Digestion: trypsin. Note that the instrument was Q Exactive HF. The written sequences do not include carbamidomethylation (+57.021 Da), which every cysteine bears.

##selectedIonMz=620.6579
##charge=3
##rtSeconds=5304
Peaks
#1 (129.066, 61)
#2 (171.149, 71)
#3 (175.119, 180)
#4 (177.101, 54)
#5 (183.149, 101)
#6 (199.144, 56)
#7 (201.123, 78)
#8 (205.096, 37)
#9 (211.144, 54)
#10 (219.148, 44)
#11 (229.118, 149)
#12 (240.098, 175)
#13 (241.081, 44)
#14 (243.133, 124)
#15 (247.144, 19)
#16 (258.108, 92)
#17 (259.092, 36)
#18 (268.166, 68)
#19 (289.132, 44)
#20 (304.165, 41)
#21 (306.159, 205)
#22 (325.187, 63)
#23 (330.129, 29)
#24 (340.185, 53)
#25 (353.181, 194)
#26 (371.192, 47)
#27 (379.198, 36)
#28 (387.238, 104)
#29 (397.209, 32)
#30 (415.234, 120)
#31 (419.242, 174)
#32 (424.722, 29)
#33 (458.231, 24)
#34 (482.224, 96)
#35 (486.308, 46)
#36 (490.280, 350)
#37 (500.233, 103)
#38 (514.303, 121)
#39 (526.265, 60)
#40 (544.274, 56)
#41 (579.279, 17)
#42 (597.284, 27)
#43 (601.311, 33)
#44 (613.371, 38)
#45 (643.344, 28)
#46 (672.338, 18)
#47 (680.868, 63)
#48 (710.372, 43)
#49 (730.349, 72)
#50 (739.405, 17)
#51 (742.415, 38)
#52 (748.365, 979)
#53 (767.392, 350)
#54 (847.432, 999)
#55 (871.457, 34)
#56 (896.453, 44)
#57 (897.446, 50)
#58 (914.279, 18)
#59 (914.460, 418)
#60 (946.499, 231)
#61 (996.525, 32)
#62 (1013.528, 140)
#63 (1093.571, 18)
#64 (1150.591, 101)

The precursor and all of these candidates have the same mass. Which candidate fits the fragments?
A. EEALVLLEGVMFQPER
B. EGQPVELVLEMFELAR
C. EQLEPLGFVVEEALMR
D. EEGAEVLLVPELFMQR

Candidate C: EQLEPLGFVVEEALMR.

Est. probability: 99%
Annotated peaks: internal VV-28 171.15 | y1 175.12 | internal GF-28 177.10 | internal PL-28 183.15 | internal VV 199.14 | internal VE-28 201.12 | internal GF 205.10 | internal PL 211.14 | internal FV-28 219.15 | internal VE 229.12 | b2-18 240.10 | b2-17 241.08 | internal LE 243.13 | internal FV 247.14 | b2 258.11 | internal EE 259.09 | internal PLG 268.17 | y2-17 289.13 | internal GFV 304.17 | y2 306.16 | internal EEA 330.13 | internal LEP 340.19 | b3-18 353.18 | b3 371.19 | internal EPLG 397.21 | internal PLGF 415.23 | y3 419.24 | b4-18 482.22 | y4 490.28 | b4 500.23 | internal PLGFV 514.30 | b5-18 579.28 | b5 597.28 | y5-18 601.31 | internal PLGFVV 613.37 | y12^2 680.87 | b6 710.37 | y6-18 730.35 | y6 748.37 | b7 767.39 | y7 847.43 | b8-18 896.45 | b8 914.46 | y8 946.50 | b9 1013.53 | y9 1093.57 | y10 1150.59